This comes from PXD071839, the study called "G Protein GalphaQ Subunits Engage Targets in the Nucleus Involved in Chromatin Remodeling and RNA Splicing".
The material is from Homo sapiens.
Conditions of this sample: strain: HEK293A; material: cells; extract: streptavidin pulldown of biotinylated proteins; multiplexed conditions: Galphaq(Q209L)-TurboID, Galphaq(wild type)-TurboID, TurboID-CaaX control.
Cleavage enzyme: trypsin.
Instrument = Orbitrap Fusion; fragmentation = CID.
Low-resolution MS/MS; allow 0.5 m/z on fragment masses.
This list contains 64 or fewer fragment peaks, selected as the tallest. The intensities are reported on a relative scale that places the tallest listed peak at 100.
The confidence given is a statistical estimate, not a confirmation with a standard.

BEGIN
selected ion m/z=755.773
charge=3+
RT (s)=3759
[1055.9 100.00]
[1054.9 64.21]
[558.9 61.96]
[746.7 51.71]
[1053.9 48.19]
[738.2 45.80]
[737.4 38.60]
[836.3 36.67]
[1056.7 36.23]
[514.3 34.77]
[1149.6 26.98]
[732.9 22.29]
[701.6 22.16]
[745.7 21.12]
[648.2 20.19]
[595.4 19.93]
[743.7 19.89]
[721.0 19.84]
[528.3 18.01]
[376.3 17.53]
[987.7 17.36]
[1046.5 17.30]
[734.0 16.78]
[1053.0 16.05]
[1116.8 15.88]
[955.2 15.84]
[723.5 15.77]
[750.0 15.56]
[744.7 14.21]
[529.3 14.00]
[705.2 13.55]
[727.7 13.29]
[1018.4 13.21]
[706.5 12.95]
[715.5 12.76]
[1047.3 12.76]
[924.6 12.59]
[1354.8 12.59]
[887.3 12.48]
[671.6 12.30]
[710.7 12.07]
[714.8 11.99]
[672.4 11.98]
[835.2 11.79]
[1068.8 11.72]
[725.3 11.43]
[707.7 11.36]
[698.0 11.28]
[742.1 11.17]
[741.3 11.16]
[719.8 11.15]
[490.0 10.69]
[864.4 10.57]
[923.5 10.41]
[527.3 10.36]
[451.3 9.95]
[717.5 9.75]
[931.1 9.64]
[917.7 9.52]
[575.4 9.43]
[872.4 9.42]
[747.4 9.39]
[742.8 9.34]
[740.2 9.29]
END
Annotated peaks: 451.3 = y(1), 595.4 = y(3), 723.5 = y(4), 923.5 = y(6), 1149.6 = y(8), 575.4 = y(8)^2, 1116.8 = b(4), 558.9 = b(4)^2, 715.5 = b(7)^2, 864.4 = b(10)^2, 706.5 = b(7)-H2O^2 or y(4)-NH3, 836.3 = b(9)^2 or y(5), 750.0 = prec-H2O^3
Candidate: [+304.2071]-NQK[+304.2071]HPESIQGSK[+304.2071]
Match confidence: almost certain, 99%
Molecular formula: C80[13C]21H168N22[15N]6O29 | Calculated mass: 2264.3059 Da | Share of listed intensity explained: 20% | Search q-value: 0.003